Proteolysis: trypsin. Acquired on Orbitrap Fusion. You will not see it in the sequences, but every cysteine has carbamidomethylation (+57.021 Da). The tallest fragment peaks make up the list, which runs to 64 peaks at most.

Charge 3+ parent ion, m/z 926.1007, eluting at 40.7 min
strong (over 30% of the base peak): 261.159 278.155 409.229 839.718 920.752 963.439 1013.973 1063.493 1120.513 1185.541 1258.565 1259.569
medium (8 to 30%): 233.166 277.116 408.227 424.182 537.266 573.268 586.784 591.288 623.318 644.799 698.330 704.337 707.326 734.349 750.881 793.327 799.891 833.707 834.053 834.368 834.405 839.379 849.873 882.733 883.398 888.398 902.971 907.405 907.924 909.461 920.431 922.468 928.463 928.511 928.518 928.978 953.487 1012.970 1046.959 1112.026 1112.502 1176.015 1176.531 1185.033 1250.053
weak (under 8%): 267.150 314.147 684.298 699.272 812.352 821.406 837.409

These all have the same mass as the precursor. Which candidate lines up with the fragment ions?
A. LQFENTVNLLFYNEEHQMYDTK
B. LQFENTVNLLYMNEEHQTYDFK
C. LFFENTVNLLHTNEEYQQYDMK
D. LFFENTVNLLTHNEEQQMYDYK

Chosen: C (LFFENTVNLLHTNEEYQQYDMK). Count of matched b and y ions: 0 for A, 0 for B, 15 for C and 13 for D.

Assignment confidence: firm
Annotation: 233.166 -> a2, 261.159 -> b2, 278.155 -> y2, 408.227 -> b3, 424.182 -> FFE internal, 537.266 -> b4, 684.298 -> y5, 734.349 -> b6-H2O, 793.327 -> y12++, 812.352 -> y6, 834.405 -> b7-NH3, 839.379 -> y20+++, 839.718 -> y20+++ iso1, 849.873 -> y13++, 888.398 -> y21+++, 920.431 -> parent-NH3+++, 963.439 -> y15++, 1012.970 -> y16++, 1063.493 -> y17++, 1120.513 -> y18++, 1176.015 -> y19-H2O++, 1176.531 -> y19-NH3++, 1185.033 -> y19++, 1185.541 -> y19++ iso1, 1250.053 -> b20++, 1258.565 -> y20++